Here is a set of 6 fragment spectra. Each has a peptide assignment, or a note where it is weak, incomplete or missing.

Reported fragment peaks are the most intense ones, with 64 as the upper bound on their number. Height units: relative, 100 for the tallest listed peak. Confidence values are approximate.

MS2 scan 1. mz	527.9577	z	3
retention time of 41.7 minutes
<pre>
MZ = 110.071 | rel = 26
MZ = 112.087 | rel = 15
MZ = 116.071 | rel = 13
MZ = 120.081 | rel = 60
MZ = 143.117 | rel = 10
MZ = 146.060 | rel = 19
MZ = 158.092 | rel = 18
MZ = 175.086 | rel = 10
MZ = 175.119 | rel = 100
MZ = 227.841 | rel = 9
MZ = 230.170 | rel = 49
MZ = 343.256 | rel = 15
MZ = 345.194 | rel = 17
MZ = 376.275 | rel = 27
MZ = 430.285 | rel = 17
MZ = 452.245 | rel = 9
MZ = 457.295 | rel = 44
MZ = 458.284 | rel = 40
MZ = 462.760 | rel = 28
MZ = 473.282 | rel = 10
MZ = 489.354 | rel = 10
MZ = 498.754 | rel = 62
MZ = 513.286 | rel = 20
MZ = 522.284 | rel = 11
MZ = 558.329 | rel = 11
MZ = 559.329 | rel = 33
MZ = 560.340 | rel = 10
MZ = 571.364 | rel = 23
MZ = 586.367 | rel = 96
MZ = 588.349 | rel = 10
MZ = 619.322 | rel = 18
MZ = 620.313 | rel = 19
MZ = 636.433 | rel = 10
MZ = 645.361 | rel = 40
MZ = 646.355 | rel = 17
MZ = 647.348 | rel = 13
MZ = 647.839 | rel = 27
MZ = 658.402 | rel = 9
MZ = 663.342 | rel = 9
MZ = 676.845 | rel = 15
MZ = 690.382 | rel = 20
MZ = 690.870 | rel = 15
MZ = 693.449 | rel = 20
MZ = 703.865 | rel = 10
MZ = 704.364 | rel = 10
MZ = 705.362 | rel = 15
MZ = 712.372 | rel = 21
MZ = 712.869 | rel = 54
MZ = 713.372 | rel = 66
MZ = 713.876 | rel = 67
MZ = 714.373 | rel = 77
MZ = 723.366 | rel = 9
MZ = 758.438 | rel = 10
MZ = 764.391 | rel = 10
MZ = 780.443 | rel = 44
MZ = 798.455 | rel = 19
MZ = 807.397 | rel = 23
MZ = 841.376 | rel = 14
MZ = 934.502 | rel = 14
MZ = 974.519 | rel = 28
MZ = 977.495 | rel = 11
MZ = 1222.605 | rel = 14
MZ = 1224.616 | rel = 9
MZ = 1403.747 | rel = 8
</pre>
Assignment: [+229.1629]-LNMGITDLQGLR plus a sodium ion in place of a proton (+21.982 Da), site not determined
Assignment confidence: 90%
Close rivals: none in contention
Peak assignments:
R-17 immonium	112.087
y1-17	158.092
y1	175.119
intact tag	230.170
b1	343.256
b2	457.295
y4	473.282
precursor-17^3+	522.284
a3	560.340
y5	586.367
b3	588.349
y11^2+	620.313
b4	645.361
y6-18	705.362
y6	723.366
b5	758.438
y7-17	807.397
y9-17	977.495
y11-17	1222.605

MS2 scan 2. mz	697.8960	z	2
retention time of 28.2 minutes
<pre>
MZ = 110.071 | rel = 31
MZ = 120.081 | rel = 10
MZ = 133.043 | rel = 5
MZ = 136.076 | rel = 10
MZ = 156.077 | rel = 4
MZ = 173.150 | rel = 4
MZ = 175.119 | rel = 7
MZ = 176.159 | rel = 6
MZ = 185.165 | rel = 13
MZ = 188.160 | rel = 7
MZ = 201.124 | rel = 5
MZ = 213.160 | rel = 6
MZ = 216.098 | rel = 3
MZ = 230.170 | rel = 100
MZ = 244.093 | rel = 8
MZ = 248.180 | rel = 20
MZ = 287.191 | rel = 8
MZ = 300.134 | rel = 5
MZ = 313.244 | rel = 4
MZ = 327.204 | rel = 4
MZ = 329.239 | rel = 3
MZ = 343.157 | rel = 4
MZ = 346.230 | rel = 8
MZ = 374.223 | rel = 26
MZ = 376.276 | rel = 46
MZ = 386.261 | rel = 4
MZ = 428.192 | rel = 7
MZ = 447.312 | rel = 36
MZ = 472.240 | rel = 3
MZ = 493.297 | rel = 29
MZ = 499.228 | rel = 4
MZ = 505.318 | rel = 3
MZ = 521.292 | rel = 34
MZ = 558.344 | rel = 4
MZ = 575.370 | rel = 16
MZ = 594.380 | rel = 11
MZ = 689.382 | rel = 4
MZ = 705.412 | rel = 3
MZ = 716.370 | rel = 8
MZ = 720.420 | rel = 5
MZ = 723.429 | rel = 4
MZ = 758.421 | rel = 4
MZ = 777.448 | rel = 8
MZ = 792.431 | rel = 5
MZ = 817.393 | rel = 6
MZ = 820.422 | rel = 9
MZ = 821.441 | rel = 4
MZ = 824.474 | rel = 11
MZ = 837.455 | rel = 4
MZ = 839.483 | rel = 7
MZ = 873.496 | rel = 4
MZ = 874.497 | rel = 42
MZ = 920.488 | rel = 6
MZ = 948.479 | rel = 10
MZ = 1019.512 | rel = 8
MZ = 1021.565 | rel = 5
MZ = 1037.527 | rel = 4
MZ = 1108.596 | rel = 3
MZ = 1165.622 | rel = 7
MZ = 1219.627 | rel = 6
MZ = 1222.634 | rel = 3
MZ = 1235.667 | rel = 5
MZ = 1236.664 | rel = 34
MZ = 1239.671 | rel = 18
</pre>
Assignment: [+229.1629]-GSFPW[+15.9949]QAK[+229.1629]
Assignment confidence: 70%
Close rivals: none in contention
Peak assignments:
F immonium	120.081
intact tag	230.170
b1	287.191
int. PW[+15.9949]	300.134
a2	346.230
b2	374.223
y1	376.276
int. PW[+15.9949]Q	428.192
y2	447.312
a3	493.297
int. PW[+15.9949]QA	499.228
b3	521.292
y3-17	558.344
y3	575.370
precursor-17^2+	689.382
y4	777.448
b5	820.422
y5	874.497
b6	948.479
b7	1019.512
y6	1021.565
y7	1108.596

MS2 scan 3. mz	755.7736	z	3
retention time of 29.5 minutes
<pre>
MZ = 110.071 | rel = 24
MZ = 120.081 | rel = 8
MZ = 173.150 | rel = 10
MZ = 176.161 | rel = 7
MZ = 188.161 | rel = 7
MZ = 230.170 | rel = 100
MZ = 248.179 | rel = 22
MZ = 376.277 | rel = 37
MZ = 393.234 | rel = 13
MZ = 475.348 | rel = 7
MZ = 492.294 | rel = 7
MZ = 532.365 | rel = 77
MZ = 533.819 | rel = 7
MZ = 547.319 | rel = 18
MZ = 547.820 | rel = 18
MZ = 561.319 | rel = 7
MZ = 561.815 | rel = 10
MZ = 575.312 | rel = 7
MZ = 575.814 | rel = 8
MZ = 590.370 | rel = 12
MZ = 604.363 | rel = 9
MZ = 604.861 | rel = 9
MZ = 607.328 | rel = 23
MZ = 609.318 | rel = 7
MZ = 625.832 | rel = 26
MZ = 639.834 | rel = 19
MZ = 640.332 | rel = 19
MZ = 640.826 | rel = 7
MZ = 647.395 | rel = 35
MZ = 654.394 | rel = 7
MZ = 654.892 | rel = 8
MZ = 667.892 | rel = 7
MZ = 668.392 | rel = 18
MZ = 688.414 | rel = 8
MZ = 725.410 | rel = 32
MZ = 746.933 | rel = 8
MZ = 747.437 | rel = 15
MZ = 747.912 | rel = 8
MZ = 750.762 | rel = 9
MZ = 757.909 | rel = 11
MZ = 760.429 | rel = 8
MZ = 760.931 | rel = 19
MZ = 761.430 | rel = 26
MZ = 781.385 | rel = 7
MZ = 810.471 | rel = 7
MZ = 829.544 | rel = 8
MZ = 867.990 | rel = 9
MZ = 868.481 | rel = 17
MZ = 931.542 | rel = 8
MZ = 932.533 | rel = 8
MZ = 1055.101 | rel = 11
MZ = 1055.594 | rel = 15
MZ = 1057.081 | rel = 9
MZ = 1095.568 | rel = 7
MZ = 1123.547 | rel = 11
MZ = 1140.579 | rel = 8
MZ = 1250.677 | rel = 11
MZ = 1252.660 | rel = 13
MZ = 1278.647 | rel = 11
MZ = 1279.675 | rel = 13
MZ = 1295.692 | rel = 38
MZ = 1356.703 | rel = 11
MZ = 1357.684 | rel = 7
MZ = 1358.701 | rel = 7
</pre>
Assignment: [+229.1629]-YVN[+0.9840]K[+229.1629]EIQNAVN[+0.9840]GVK[+229.1629]
Assignment confidence: 98%
Close rivals: none in contention
Peak assignments:
intact tag	230.170
y1	376.277
b1	393.234
y2	475.348
b2	492.294
y3	532.365
b5^2+	547.319
b5^2+ isotope	547.820
b3	607.328
y4	647.395
b7^2+	667.892
b9^2+	760.429
y7	931.542

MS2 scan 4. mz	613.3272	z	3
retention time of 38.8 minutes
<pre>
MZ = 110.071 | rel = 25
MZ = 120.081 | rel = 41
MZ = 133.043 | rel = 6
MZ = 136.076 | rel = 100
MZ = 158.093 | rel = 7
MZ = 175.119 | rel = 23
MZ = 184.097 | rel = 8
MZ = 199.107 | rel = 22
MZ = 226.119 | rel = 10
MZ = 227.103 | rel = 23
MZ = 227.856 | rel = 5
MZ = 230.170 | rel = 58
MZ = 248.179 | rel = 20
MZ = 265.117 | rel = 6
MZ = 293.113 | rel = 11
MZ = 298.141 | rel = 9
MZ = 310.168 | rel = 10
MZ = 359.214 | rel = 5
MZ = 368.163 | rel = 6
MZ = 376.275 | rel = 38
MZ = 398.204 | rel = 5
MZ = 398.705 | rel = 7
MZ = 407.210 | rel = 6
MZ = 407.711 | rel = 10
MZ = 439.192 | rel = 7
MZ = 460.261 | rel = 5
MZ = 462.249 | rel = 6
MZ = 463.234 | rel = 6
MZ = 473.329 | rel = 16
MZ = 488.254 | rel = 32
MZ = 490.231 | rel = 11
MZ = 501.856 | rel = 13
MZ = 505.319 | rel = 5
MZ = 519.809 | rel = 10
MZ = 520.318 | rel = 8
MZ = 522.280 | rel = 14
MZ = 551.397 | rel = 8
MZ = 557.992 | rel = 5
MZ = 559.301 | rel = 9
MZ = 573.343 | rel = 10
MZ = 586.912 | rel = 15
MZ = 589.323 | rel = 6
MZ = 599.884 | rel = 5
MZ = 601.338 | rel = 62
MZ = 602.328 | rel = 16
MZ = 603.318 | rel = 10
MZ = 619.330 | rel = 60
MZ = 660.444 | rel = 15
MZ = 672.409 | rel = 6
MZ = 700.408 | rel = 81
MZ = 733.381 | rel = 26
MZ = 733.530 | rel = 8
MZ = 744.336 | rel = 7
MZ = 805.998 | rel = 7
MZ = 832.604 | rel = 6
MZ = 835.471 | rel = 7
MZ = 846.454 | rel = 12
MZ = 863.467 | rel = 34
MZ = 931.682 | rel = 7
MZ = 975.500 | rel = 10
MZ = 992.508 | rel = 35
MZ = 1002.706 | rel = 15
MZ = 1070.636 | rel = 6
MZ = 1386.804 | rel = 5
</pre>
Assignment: [+229.1629]-EELVYELNPLD[-18.0106]HR
Assignment confidence: 85%
Close rivals: none in contention
Peak assignments:
H immonium	110.071
Y immonium	136.076
y1-17	158.093
y1	175.119
intact tag	230.170
int. YE-28	265.117
int. YE	293.113
y5^2+	310.168
b1	359.214
a2	460.261
b2	488.254
y4	522.280
a3	573.343
b3	601.338
y5	619.330
a4	672.409
b4	700.408
y6	733.381
a5	835.471
y7	846.454
b5	863.467
y8	975.500
b6	992.508

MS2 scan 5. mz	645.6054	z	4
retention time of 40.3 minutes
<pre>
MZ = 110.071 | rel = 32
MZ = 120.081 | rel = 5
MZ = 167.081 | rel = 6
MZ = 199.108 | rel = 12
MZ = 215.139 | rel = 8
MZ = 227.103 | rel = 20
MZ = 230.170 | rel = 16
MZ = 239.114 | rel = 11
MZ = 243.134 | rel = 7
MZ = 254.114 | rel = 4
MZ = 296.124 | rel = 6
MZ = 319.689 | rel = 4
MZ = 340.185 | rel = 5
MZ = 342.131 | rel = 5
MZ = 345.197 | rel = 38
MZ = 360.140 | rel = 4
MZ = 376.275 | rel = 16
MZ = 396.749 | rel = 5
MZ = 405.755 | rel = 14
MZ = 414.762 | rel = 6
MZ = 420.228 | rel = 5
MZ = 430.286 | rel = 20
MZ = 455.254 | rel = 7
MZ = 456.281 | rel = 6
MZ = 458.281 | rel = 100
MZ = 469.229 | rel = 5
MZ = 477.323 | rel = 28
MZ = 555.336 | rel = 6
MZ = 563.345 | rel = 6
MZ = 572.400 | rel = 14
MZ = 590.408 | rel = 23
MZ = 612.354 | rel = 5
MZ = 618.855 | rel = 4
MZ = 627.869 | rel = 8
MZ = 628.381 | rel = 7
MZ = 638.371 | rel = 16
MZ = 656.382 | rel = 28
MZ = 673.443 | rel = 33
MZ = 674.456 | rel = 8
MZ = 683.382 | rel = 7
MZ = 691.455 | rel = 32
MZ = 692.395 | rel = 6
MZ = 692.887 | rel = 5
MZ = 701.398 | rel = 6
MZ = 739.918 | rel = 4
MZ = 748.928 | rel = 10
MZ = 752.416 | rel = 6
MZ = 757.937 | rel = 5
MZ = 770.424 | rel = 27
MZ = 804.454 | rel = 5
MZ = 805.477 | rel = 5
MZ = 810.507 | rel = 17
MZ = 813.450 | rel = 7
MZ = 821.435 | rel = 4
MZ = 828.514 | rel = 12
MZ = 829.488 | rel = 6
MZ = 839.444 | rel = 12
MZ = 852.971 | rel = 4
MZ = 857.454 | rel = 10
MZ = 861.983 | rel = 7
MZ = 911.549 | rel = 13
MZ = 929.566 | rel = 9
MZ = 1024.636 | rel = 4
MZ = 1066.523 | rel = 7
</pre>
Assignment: not identified

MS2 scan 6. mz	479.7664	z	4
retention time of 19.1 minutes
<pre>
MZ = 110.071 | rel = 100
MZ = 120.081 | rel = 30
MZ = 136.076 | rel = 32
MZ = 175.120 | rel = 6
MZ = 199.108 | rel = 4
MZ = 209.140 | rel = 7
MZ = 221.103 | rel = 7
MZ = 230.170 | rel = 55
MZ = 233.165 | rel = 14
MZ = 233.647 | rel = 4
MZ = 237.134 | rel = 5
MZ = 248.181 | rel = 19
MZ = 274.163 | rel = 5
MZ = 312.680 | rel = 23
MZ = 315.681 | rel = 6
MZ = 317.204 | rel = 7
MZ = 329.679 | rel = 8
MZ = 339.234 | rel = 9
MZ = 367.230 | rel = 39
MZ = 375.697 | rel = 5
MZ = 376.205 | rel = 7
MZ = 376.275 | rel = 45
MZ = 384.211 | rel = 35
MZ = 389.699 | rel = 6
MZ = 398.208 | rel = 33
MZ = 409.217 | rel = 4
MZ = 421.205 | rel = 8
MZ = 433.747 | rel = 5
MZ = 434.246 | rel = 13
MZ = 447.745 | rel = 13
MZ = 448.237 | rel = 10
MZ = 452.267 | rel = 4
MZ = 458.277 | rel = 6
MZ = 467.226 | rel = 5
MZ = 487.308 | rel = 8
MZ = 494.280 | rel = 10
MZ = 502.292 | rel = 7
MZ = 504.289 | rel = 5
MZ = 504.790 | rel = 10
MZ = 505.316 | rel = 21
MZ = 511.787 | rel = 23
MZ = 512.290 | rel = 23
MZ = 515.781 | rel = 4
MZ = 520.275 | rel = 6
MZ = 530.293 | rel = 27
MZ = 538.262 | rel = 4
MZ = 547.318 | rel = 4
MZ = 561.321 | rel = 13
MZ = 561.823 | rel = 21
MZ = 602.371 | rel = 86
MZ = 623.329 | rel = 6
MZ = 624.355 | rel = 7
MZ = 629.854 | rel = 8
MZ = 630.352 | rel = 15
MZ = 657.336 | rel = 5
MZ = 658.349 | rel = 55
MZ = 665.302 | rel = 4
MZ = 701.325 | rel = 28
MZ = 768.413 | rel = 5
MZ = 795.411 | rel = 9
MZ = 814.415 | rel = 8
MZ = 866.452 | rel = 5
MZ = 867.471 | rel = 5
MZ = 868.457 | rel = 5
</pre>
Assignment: [+229.1629]-HYQHVLAVDPEK[+229.1629] and a sodium ion in place of a proton (+21.982 Da), position not fixed by the fragments
Assignment confidence: 90%
Close rivals: none in contention
Peak assignments:
H immonium	110.071
Y immonium	136.076
int. HV-28	209.140
intact tag	230.170
int. HV	237.134
b3^2+	329.679
a1	339.234
b1	367.230
y1	376.275
b4-17^2+	389.699
b4^2+	398.208
int. LAVD[+21.9819]	421.205
b5^2+	447.745
y2-18	487.308
a2	502.292
b6^2+	504.289
y2	505.316
y7^2+	511.787
b2-18	512.290
b2	530.293
y8^2+	561.321
y3	602.371
y9^2+	629.854
a3	630.352
b3	658.349
b4	795.411

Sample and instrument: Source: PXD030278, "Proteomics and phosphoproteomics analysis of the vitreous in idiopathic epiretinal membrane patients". Organism: Homo sapiens. Sample conditions: material: vitreous humor. The sample was digested using trypsin. Setup: Orbitrap Exploris 480, HCD.